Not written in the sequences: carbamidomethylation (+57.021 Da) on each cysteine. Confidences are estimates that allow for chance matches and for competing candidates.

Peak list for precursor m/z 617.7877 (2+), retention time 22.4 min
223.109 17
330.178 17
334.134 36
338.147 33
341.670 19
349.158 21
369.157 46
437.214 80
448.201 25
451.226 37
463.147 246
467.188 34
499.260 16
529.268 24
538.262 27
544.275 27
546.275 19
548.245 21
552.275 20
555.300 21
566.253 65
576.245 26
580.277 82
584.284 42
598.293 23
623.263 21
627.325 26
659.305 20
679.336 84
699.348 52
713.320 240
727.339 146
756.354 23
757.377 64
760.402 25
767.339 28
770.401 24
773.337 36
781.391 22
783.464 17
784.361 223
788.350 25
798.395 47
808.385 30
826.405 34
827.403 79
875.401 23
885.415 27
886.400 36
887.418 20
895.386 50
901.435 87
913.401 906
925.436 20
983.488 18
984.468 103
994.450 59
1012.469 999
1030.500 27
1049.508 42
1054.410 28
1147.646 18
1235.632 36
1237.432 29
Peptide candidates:
- DAFLEHAEVFG, 99%
Bond coverage: 8 of 10; Observed mass: 1233.561 Da; Order not fixed by the main ion series: D1-F3
Annotation:
223.109 17 y2
330.178 17 ?
334.134 36 b3
338.147 33 internal EHA
341.670 19 ?
349.158 21 ?
369.157 46 ?
437.214 80 internal HAEV
448.201 25 b8-H2O(2+)
451.226 37 y4
463.147 246 ?
467.188 34 internal EHAE
499.260 16 ?
529.268 24 ?
538.262 27 ?
544.275 27 ?
546.275 19 ?
548.245 21 ?
552.275 20 ?
555.300 21 ?
566.253 65 ?
576.245 26 ?
580.277 82 b10(2+)
584.284 42 ?
598.293 23 ?
623.263 21 ?
627.325 26 ?
659.305 20 y6
679.336 84 ?
699.348 52 ?
713.320 240 b6
727.339 146 ?
756.354 23 ?
757.377 64 ?
760.402 25 ?
767.339 28 ?
770.401 24 ?
773.337 36 ?
781.391 22 ?
783.464 17 ?
784.361 223 b7
788.350 25 y7
798.395 47 ?
808.385 30 ?
826.405 34 ?
827.403 79 ?
875.401 23 ?
885.415 27 ?
886.400 36 ?
887.418 20 ?
895.386 50 b8-H2O
901.435 87 y8
913.401 906 b8
925.436 20 ?
983.488 18 ?
984.468 103 a9
994.450 59 b9-H2O
1012.469 999 b9
1030.500 27 y9-H2O
1049.508 42 ?
1054.410 28 ?
1147.646 18 ?
1235.632 36 ?
1237.432 29 ?

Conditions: Digestion enzyme: trypsin. For these measurements the instrument was timsTOF Pro.